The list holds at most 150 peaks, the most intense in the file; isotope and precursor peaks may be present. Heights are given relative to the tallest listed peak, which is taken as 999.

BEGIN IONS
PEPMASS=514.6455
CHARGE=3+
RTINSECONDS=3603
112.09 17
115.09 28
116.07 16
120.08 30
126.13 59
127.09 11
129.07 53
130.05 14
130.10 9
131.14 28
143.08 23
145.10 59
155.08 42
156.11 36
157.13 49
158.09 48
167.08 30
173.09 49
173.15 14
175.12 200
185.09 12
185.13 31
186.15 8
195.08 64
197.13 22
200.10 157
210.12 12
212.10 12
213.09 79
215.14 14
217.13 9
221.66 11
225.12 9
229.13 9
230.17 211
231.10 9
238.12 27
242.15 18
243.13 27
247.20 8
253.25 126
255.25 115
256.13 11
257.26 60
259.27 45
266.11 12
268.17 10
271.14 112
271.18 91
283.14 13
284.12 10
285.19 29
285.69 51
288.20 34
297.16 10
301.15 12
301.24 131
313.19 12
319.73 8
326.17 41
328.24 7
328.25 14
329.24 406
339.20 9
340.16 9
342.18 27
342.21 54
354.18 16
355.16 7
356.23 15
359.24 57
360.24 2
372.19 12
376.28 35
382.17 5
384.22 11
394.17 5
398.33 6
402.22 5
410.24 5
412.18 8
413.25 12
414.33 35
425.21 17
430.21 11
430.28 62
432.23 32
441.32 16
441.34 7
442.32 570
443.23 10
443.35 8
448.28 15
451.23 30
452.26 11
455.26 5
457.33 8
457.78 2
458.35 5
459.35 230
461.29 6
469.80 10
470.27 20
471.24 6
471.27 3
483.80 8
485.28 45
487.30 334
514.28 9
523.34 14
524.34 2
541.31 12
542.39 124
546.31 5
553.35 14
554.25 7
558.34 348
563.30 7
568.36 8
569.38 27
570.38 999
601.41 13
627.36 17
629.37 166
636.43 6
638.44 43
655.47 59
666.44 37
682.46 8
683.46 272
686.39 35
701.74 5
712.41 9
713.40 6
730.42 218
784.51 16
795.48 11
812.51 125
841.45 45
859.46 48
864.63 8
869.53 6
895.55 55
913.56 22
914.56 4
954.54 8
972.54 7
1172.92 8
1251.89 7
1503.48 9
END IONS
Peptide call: [TMT6plex]-VLQLETAAGAAIR, very high, 99%
PTMs: a TMT 6/10/11-plex tag on the N-terminus; Chemical formula: C65[13C]4H121N18[15N]O20; Calculated monoisotopic mass: 1540.9140 Da; Share of listed intensity explained: 76%; Bonds covered: 12 of 12; Organism: Pisum sativum
Matched peaks:
175.12	y1 +R
288.20	y2 +I
359.24	y3 +A
430.28	y4 +A
487.30	y5 +G
558.34	y6 +A
629.37	y7 +A
730.42	y8 +T
859.46	y9 +E
972.54	y10 +L
329.24	b1 +[TMT6plex]-V
442.32	b2 +L
570.38	b3 +Q
683.46	b4 +L
812.51	b5 +E
913.56	b6 +T
158.09	y1-NH3
271.18	y2-NH3
342.21	y3-NH3
413.25	y4-NH3
470.27	y5-NH3
541.31	y6-NH3
712.41	y8-H2O
713.40	y8-NH3
841.45	y9-H2O
954.54	y10-H2O
553.35	b3-NH3
666.44	b4-NH3
795.48	b5-NH3
895.55	b6-H2O
301.24	a1
414.33	a2
542.39	a3
655.47	a4
784.51	a5
115.09	internal AA-CO
129.07	internal AG
143.08	internal AA
145.10	internal TA-CO
155.08	internal TA-H2O
157.13	internal AI-CO
173.09	internal TA
185.13	internal AI
200.10	internal AAG
213.09	internal ET-H2O
215.14	internal LE-CO
225.12	internal LE-H2O
231.10	internal ET
242.15	internal LQ
243.13	internal LE
271.14	internal AAGA
301.15	internal TAAG
313.19	internal GAAI
112.09	imm R-NH3
230.17	intact tag
126.13	tag reporter
131.14	tag reporter
360.24	y3 M+1
471.27	y5-NH3 M+1
914.56	b6 M+1

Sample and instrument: Sample organism: Lathyrus oleraceus subsp. oleraceus. Conditions of this sample: material: seed protein isolate. For digestion, trypsin was used. The mass spectrometer used for acquisition was Q Exactive.